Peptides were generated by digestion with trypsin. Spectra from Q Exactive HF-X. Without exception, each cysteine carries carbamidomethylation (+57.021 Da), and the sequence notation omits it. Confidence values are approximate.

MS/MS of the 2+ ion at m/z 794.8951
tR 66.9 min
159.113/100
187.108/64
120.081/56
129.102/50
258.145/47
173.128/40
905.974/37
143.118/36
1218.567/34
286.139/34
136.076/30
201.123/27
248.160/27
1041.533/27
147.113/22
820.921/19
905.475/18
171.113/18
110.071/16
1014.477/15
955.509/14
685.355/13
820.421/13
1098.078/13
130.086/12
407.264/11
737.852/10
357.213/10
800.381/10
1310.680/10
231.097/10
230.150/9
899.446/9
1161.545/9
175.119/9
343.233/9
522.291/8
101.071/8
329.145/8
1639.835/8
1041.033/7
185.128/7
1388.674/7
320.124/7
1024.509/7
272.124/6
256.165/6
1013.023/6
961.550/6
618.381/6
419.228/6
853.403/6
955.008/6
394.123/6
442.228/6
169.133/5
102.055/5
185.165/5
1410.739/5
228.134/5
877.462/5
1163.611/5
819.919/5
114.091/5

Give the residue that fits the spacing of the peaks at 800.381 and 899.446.
Difference 99.065, in line with valine (V) (residue mass 99.068).

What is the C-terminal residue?
K, lysine.

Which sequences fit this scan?
SLGIGFDVDYDFLK (prob. 99%)

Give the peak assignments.
120.08 -> immonium F, 129.10 -> y(1)-H2O, 130.09 -> y(1)-NH3, 136.08 -> immonium Y, 147.11 -> y(1), 173.13 -> a(2), 201.12 -> b(2), 228.13 -> GIG internal, 230.15 -> a(3), 258.15 -> b(3), 320.12 -> GFD internal, 394.12 -> DYD internal, 407.26 -> y(3), 522.29 -> y(4), 685.36 -> y(5), 800.38 -> y(6), 899.45 -> y(7), 1014.48 -> y(8), 1161.55 -> y(9), 1218.57 -> y(10), 1388.67 -> y(12)